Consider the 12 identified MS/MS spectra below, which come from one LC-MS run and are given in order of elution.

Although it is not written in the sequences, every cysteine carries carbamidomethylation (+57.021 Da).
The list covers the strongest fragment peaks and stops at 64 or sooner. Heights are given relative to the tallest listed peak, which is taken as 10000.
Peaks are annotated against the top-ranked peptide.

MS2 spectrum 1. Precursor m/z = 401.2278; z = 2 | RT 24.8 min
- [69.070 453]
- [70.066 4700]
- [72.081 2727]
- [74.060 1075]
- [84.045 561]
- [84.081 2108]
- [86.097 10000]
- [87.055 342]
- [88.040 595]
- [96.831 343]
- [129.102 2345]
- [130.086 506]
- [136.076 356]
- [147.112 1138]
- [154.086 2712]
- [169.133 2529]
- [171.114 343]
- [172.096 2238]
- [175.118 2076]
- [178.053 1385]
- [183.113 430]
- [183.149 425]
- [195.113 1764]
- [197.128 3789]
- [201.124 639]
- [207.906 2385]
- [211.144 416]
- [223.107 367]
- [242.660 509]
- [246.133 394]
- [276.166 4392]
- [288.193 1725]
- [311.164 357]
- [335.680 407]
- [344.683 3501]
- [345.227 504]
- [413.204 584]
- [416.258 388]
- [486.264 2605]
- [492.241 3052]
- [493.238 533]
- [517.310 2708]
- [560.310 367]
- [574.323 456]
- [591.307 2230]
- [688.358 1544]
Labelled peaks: y1 = 175.118, y2 = 276.166, y4 = 492.241, y5 = 591.307, y6 = 688.358, y6^2+ = 344.683, b2 = 211.144, y6-18^2+ = 335.680, a2 = 183.149, internal-PV-28 = 169.133, internal-VT-18 = 183.113, internal-PV = 197.128, internal-VT = 201.124, internal-PVTD = 413.204, imm(P) = 70.066, imm(V) = 72.081, imm(T) = 74.060, imm(L/I) = 86.097, imm(D) = 88.040
Leading candidate: IPVTDTR
Estimated probability: 0.98
Not ruled out: nothing close
Cleavages seen: 5 of 6

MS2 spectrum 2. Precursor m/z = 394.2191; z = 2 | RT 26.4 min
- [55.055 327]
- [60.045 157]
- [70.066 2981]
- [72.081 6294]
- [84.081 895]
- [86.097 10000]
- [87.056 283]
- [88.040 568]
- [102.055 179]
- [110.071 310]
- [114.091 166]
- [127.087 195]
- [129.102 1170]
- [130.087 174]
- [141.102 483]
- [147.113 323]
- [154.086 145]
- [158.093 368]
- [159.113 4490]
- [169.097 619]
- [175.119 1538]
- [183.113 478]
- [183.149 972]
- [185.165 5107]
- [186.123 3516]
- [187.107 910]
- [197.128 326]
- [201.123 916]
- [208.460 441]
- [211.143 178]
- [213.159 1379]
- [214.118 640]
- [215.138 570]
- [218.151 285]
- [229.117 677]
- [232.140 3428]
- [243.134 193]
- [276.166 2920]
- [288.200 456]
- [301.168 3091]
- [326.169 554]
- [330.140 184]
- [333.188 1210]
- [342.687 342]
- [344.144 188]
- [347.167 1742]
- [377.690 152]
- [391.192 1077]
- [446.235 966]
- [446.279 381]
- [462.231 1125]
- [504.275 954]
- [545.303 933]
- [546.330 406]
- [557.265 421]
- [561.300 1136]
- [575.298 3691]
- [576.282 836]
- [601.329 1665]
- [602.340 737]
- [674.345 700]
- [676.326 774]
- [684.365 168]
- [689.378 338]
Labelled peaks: y1 = 175.119, y2 = 276.166, y3 = 391.192, y4 = 504.275, y5 = 601.329, y5^2+ = 301.168, b2 = 187.107, y1-17 = 158.093, b2-18 = 169.097, a1 = 60.045, a2 = 159.113, internal-PL-28 = 183.149, internal-VP = 197.128, internal-PL = 211.143, internal-PLD = 326.169, imm(P) = 70.066, imm(V) = 72.081, imm(L/I) = 86.097, imm(D) = 88.040
Leading candidate: SVPLDTR
Estimated probability: 0.98
Not ruled out: nothing close
Cleavages seen: 5 of 6 | From protein: Hydrolase (RAM_38310, A0A9R0P4M9)
Probably mixed in: LDDLASR (2+, m/z 395.21): b2 = 229.117, y3 = 333.188, b3 = 344.144, y5 = 561.300, y6 = 676.326

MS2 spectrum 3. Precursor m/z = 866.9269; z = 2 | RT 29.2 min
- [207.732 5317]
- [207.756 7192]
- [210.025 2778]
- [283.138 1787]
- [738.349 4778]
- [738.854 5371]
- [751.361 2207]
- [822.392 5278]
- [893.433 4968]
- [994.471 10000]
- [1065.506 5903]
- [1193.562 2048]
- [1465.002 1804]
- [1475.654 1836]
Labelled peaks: y7 = 751.361, y8 = 822.392, y9 = 893.433, y10 = 994.471, y11 = 1065.506, y12 = 1193.562, y15^2+ = 738.349, internal-PAN = 283.138, y15^2+ 13C = 738.854
Leading candidate: AVSPANQATAATTSAESR
Estimated probability: 0.90
Not ruled out: nothing close
Cleavages seen: 7 of 17 | From protein: DNA-directed RNA polymerase subunit beta (rpoB, Q9L637)

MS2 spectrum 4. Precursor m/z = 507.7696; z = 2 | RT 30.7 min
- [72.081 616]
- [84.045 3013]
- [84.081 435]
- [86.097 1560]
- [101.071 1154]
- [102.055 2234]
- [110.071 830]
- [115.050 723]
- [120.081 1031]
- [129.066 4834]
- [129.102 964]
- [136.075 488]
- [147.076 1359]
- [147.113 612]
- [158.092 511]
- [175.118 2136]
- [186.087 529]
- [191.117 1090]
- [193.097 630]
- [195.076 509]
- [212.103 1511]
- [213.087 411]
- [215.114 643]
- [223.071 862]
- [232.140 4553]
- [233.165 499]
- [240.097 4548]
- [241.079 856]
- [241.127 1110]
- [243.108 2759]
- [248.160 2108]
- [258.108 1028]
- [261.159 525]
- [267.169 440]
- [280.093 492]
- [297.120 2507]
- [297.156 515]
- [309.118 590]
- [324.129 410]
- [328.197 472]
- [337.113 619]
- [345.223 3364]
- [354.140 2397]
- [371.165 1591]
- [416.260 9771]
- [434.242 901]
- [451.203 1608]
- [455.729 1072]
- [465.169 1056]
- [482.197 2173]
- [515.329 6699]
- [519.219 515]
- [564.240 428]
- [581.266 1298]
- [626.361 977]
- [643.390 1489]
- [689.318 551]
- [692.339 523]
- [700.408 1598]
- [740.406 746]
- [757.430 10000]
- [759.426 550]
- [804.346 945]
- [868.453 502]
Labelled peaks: y1 = 175.118, y2 = 232.140, y3 = 345.223, y4 = 416.260, y5 = 515.329, y6 = 643.390, y7 = 700.408, y8 = 757.430, b2 = 258.108, y1-17 = 158.092, y2-17 = 215.114, y3-17 = 328.197, y6-17 = 626.361, y8-17 = 740.406, y9-17 = 868.453, b2-18 = 240.097, b2-17 = 241.079, b3-18 = 297.120, b4-18 = 354.140, b5-18 = 482.197, b6-18 = 581.266, a1 = 102.055, internal-GG = 115.050, internal-QG = 186.087, internal-QGG = 243.108, internal-QGGQ = 371.165, imm(V) = 72.081, imm(E-18) = 84.045, imm(L/I) = 86.097, imm(Q) = 101.071
Leading candidate: EQGGQVALGR
Estimated probability: 0.99
Not ruled out: nothing close
Cleavages seen: 8 of 9 | From protein: Oxppcycle protein (RAM_14255, A0A9R0U838)

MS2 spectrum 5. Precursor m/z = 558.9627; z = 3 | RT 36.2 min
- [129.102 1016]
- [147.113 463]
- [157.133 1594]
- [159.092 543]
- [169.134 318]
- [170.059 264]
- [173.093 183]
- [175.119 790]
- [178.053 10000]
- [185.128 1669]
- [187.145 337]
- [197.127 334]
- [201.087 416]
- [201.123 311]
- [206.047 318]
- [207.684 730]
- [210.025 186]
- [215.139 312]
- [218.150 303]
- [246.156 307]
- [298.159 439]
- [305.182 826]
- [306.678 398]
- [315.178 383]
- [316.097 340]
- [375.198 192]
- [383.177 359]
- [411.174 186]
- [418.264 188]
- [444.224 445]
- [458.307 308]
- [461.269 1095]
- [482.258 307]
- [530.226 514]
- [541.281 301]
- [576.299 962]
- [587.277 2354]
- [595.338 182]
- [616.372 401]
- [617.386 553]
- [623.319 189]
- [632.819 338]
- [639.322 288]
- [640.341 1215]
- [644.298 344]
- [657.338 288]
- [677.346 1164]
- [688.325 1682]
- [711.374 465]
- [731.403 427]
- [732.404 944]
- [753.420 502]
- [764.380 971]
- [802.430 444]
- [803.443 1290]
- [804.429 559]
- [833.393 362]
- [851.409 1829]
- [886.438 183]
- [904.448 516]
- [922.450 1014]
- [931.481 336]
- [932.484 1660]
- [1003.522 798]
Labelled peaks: y1 = 147.113, y3 = 305.182, y5 = 461.269, y6 = 576.299, y7 = 677.346, y8 = 764.380, y9 = 851.409, y10 = 922.450, b2 = 315.178, b3 = 444.224, b4 = 541.281, b5 = 640.341, b6 = 753.420, y1-18 = 129.102, y9-18 = 833.393, y10-18 = 904.448, b2-17 = 298.159, b5-17 = 623.319, imm(W) = 159.092
Leading candidate: WKEPVLASSTDGVGTK
Estimated probability: 0.99
Not ruled out: nothing close
Cleavages seen: 12 of 15 | From protein: Phosphoribosylformylglycinamidine cyclo-ligase (purM, A0A9R0P7M2)

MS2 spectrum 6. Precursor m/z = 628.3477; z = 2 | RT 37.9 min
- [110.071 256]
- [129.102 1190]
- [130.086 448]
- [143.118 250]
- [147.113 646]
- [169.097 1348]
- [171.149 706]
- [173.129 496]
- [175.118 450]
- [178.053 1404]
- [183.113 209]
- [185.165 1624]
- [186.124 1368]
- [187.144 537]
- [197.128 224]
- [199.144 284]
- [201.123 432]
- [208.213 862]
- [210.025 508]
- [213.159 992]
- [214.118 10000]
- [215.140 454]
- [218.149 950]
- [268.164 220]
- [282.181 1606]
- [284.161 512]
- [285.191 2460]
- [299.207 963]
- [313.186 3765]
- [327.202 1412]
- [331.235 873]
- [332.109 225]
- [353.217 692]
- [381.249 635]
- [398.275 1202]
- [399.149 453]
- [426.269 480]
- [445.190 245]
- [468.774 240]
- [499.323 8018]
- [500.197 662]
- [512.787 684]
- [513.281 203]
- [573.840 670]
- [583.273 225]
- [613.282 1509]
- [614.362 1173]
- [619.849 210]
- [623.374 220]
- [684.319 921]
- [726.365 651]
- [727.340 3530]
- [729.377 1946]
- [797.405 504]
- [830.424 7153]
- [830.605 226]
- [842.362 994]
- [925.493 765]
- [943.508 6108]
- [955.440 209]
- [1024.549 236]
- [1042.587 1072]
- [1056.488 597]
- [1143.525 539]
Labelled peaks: y1 = 147.113, y2 = 218.149, y3 = 331.235, y5 = 499.323, y7 = 729.377, y8 = 830.424, y9 = 943.508, b3 = 214.118, b4 = 313.186, b5 = 426.269, y1-18 = 129.102, y1-17 = 130.086, y2-17 = 201.123, y9-18 = 925.493, y10-18^2+ = 512.787, y10-17^2+ = 513.281, a3 = 186.124, a4 = 285.191, a5 = 398.275, internal-PA = 169.097, internal-VV-28 = 171.149, internal-VL-28 = 185.165, internal-LT-28 = 187.144, internal-LT-18 = 197.128, internal-VV = 199.144, internal-VL = 213.159, internal-LT = 215.140, internal-PAL = 282.181, internal-TDD = 332.109, internal-PALA = 353.217, internal-DDPA = 399.149, internal-LTDD = 445.190
Leading candidate: GGVVLTDDPALAK
Estimated probability: 0.99
Not ruled out: nothing close
Cleavages seen: 8 of 12 | From protein: Serine hydroxymethyltransferase (glyA, A0A9R0UCW2)

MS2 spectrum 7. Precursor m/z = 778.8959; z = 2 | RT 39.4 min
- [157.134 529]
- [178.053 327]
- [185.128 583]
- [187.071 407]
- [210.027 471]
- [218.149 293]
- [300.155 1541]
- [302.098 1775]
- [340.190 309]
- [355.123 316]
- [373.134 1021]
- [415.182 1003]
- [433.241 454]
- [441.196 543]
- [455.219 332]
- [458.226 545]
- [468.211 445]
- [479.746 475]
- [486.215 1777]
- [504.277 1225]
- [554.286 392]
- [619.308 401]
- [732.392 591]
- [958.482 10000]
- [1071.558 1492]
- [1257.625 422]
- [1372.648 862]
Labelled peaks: y2 = 218.149, y5 = 433.241, y6 = 504.277, y7 = 619.308, y8 = 732.392, y10 = 958.482, y10^2+ = 479.746, y11 = 1071.558, y13 = 1257.625, y14 = 1372.648, b2 = 185.128, b3 = 300.155, b5 = 486.215, b5-18 = 468.211, a2 = 157.134, a5 = 458.226, internal-AD = 187.071, internal-DGE = 302.098, internal-ADGE = 373.134, internal-DGEL = 415.182
Leading candidate: IADGELPEIDASGAAK
Estimated probability: 0.99
Not ruled out: nothing close
Cleavages seen: 9 of 15 | From protein: Maltooligosyl trehalose synthase (RAM_13175, A0A9R0NV42)

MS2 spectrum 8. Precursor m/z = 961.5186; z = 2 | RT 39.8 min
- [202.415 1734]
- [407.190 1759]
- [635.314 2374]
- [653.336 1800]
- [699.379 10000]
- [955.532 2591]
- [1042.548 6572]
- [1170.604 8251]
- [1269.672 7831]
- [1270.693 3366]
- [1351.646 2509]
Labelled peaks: y7 = 699.379, y10 = 955.532, y11 = 1042.548, y12 = 1170.604, y13 = 1269.672, b6 = 653.336, b6-18 = 635.314, internal-TSFA = 407.190
Leading candidate: FTSFAVVQSGAKPGAGELR
Estimated probability: 0.90
Not ruled out: nothing close
Cleavages seen: 5 of 18 | From protein: Aminopeptidase N (RAM_34975, A0A9R0P384)

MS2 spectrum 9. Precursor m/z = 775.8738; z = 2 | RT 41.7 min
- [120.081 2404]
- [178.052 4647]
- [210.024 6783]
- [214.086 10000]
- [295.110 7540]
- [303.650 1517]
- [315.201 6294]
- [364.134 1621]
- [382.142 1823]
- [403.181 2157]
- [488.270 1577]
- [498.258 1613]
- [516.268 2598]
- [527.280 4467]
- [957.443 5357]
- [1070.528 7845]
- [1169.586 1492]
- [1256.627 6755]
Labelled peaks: y3 = 315.201, y5 = 527.280, y9 = 957.443, y10 = 1070.528, y11 = 1169.586, y12 = 1256.627, b2 = 295.110, b3 = 382.142, b3-18 = 364.134, imm(F) = 120.081
Leading candidate: FM(ox)SVIDDVTPDPAK
Estimated probability: 0.90
Not ruled out: nothing close
Cleavages seen: 6 of 13 | From protein: Alpha-ketoglutarate decarboxylase (kgd, A0A9R0P5B5)

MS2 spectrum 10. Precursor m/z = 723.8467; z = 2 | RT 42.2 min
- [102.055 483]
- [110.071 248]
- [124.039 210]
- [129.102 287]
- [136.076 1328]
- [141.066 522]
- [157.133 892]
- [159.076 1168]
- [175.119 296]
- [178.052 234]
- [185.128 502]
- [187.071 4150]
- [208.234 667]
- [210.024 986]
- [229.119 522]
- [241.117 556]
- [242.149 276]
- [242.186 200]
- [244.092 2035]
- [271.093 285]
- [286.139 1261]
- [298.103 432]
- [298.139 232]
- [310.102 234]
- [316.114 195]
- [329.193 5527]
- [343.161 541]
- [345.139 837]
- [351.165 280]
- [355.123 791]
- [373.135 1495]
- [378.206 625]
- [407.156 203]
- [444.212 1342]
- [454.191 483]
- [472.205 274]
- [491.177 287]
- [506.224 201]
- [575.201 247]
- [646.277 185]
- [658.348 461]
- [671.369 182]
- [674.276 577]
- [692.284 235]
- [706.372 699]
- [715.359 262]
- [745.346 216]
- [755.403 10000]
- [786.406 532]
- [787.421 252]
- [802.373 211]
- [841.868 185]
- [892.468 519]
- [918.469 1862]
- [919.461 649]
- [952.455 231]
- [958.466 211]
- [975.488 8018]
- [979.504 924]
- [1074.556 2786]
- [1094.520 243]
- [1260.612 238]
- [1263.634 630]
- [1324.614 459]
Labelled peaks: y1 = 175.119, y3 = 329.193, y6 = 658.348, y7 = 755.403, y7^2+ = 378.206, y8 = 918.469, y9 = 975.488, y10 = 1074.556, y12 = 1260.612, b2 = 187.071, b3 = 244.092, b4 = 373.135, b5 = 472.205, b7 = 692.284, y9-17 = 958.466, b4-18 = 355.123, b5-18 = 454.191, b7-18 = 674.276, a2 = 159.076, a4 = 345.139, internal-EV = 229.119, internal-GEV = 286.139, internal-EGE-18 = 298.103, internal-EGE = 316.114, internal-GEVG = 343.161, imm(E) = 102.055, imm(Y) = 136.076
Leading candidate: GEGEVGYPTIDGPR
Estimated probability: 0.99
Not ruled out: nothing close
Cleavages seen: 9 of 13 | From protein: Peroxynitrite isomerase (RAM_46240, A0A9R0UEC6)

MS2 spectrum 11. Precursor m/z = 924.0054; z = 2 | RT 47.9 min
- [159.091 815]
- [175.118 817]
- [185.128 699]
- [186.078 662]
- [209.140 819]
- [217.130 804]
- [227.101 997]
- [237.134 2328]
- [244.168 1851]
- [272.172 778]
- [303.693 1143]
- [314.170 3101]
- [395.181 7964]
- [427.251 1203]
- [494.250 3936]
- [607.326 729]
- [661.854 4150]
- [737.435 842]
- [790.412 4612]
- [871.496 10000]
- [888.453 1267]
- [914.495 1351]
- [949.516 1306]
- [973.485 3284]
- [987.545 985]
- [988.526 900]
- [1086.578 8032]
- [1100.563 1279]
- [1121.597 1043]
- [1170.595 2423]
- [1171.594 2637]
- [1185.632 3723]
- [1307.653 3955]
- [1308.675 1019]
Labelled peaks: y1 = 175.118, y7 = 737.435, y9 = 949.516, y11 = 1121.597, y13 = 1307.653, b2 = 185.128, b3 = 314.170, b4 = 427.251
Leading candidate: ALEILGETAPDHLLAAGR
Estimated probability: 0.90
Not ruled out: nothing close
Cleavages seen: 8 of 17 | From protein: Probable cell division protein WhiA (whiA, A0A9R0NVC2)

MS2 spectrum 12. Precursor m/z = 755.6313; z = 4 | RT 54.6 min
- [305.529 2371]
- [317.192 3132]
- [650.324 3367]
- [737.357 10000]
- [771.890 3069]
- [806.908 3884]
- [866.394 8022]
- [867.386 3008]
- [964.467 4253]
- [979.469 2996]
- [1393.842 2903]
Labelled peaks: y3 = 317.192, y6 = 650.324, y7 = 737.357, y8 = 866.394, y9 = 979.469, b15^2+ = 806.908, b18^2+ = 964.467
Leading candidate: LLLSGHSHQAWPDVAEEGLLESFADAAR
Estimated probability: 0.90
Not ruled out: nothing close
Cleavages seen: 7 of 27 | From protein: Kynureninase (RAM_35725, A0A9R0P3I3)

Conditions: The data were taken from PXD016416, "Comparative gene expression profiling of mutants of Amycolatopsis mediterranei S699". Organism(s): Amycolatopsis mediterranei S699. Conditions of this sample: material: cells. The protein sample was treated with trypsin for digestion. Run on Q Exactive.